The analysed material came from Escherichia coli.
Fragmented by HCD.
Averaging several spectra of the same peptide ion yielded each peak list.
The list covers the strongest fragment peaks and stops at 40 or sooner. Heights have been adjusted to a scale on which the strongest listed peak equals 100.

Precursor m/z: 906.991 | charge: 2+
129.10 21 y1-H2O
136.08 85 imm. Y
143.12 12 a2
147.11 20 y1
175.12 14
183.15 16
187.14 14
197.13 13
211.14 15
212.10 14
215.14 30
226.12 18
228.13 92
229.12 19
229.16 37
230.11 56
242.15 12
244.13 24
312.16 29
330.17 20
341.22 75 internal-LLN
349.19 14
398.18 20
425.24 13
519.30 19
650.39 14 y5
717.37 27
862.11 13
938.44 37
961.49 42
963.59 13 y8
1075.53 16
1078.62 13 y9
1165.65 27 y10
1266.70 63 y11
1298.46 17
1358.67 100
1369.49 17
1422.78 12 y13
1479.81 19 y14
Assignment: GLYGGVTSDSLLNYLIK
Est. probability: 99%
Formula: C83H133N19O26